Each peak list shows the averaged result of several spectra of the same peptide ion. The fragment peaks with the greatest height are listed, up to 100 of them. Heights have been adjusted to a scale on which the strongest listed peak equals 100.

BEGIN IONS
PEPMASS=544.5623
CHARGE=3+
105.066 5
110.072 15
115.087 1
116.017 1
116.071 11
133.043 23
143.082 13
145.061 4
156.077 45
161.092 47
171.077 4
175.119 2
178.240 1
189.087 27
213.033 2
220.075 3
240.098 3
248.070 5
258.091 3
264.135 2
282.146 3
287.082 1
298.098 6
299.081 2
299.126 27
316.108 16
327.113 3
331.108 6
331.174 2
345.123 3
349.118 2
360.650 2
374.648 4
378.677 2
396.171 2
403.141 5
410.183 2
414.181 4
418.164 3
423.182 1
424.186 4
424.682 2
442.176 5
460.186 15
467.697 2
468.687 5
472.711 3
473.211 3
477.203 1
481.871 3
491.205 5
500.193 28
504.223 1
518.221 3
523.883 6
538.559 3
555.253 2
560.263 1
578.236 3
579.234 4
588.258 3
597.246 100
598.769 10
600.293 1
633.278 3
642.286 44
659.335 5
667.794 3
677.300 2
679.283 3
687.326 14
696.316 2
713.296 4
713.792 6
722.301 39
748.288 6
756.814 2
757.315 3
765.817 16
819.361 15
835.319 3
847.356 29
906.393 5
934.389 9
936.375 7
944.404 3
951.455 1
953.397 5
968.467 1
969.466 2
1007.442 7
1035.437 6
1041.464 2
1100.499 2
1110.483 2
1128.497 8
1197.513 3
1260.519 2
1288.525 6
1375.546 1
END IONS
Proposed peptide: TSC[Carbamidomethyl]SSRPC[Carbamidomethyl]VPPSC[Carbamidomethyl]H
How sure: very strong
Could also be: none found
Molecular formula: C63H102N22O23S3
Calculated mass: 1630.6650 Da
Share of listed intensity explained: 71%
Backbone bonds with an ion: 12 of 13
Assignments: {"immonium H": 110.072, "immonium C(cam)": 133.043, "y1": 156.077, "a2": 161.092, "b2-18": 171.077, "b2": 189.087, "internal-SC[Carbamidomethyl]-28": 220.075, "internal-SC[Carbamidomethyl]": 248.070, "internal-PC[Carbamidomethyl]": 258.091, "internal-PPS-18": 264.135, "internal-PPS": 282.146, "y2-18": 298.098, "y5^2+": 299.126, "y2": 316.108, "internal-PSC[Carbamidomethyl]-18": 327.113, "b3-18": 331.108, "internal-SSR": 331.174, "internal-PSC[Carbamidomethyl]": 345.123, "b3": 349.118, "y3": 403.141, "internal-PPSC[Carbamidomethyl]": 442.176, "b8^2+": 468.687, "y8^2+": 477.203, "y12^3+": 481.871, "internal-C[Carbamidomethyl]SSR": 491.205, "y4": 500.193, "b9^2+": 518.221, "precursor-18^3+": 538.559, "y9^2+": 555.253, "y5-18": 579.234, "y5": 597.246, "y10^2+": 598.769, "y11-18^2+": 633.278, "y11^2+": 642.286, "b6": 679.283, "y6": 696.316, "y12-18^2+": 713.296, "y12-17^2+": 713.792, "y12^2+": 722.301, "y13-18^2+": 756.814, "y13-18^2+ M+1": 757.315, "y13^2+": 765.817, "b8": 936.375, "y8": 953.397, "a9": 1007.442, "b9": 1035.437}

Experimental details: Source species: Homo sapiens. These are HCD spectra.